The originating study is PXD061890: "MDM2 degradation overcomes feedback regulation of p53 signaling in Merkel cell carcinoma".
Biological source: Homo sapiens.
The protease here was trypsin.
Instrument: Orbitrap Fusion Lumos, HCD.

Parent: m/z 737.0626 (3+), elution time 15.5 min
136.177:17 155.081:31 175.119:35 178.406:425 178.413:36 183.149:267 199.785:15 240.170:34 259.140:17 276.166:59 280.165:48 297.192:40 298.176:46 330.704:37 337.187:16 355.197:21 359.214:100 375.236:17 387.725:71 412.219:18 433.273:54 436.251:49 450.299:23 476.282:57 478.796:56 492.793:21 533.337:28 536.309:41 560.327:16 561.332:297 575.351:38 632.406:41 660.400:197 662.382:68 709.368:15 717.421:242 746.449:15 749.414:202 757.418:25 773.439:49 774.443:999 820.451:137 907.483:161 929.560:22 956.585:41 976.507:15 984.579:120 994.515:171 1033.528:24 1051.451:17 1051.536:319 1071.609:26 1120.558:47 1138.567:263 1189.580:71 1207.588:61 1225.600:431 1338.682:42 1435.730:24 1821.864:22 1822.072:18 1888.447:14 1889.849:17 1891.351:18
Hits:
- [TMTpro]-GAQVGGPISSGSSASSVTVTR, 99%
Modified residues: a TMTpro tag on the N-terminus
Calculated mass: 2208.1671 Da
Precursor mass error: -0.5 ppm
Bond coverage: 19 of 20
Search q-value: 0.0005
Protein's organism: Homo sapiens
Observed mass: 2208.166 Da
Peptide ends: one end was not made by the enzyme
Stretches of unproven order: G1-A2
Peak annotations: internal GP 155.081 | y1+ 175.119 | y2-NH3+ 259.140 | y2+ 276.166 | internal PIS-H2O 280.165 | internal PIS 298.176 | internal GPIS 355.197 | y3+ 375.236 | b2+ 433.273 | y4+ 476.282 | a3+ 533.337 | b3+ 561.332 | y5+ 575.351 | a4+ 632.406 | b4+ 660.400 | y6+ 662.382 | y15-H2O++ 709.368 | b5+ 717.421 | a6+ 746.449 | y7+ 749.414 | b6-NH3+ 757.418 | b6+ 774.443 | y8+ 820.451 | y9+ 907.483 | a8+ 956.585 | y10-H2O+ 976.507 | b8+ 984.579 | y10+ 994.515 | y11-H2O+ 1033.528 | y11+ 1051.536 | b9+ 1071.609 | y12-H2O+ 1120.558 | y12+ 1138.567 | y13-H2O+ 1207.588 | y13+ 1225.600 | y14+ 1338.682 | y15+ 1435.730